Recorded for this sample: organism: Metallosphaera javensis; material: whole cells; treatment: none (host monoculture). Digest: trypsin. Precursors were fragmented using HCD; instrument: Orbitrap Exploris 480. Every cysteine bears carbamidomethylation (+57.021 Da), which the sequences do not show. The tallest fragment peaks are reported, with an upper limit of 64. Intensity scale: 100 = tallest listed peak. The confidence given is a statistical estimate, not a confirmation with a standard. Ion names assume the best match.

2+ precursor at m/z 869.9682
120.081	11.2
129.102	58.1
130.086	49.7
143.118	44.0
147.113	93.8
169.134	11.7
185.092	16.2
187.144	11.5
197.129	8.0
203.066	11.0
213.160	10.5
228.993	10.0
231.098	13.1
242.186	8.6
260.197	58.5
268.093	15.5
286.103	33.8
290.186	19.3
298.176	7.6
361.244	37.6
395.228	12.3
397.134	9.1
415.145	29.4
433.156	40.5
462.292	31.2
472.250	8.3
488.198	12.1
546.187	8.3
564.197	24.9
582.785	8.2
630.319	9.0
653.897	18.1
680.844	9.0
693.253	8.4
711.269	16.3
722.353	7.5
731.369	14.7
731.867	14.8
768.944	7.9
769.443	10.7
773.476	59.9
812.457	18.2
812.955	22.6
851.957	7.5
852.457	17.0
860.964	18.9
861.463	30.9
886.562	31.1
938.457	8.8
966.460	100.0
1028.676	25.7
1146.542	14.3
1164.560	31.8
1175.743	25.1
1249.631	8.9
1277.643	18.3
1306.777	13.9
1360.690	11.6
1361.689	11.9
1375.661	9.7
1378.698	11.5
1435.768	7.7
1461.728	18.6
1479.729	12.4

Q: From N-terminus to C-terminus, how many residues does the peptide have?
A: 15 residues.

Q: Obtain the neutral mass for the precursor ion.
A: 1737.922 Da [(m/z − 1.00728) × 2].

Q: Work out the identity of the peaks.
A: y1 +K 147.11, y2 +L 260.20, y3 +T 361.24, y4 +T 462.29, y7 +PTL 773.48, y8 +L 886.56, b8 966.46, b10 +PT 1164.56, b10²⁺ 582.79, b11 +L 1277.64, b12 +T 1378.70, b13 +T 1479.73, y1-H2O 129.10, y1-NH3 130.09, y2-H2O 242.19, b10-H2O 1146.54, b11-H2O²⁺ 630.32, b12-H2O 1360.69, b12-H2O²⁺ 680.84, b13-H2O 1461.73, b13-H2O²⁺ 731.37, b13-NH3²⁺ 731.87, prec-H2O²⁺ 860.96, int(TE) 231.10, imm(F) 120.08, prec-H2O²⁺ isotope 861.46, b12-H2O isotope 1361.69

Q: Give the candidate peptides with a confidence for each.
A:
#1 ESTEMFKLPTLTTLK, almost certain, 99%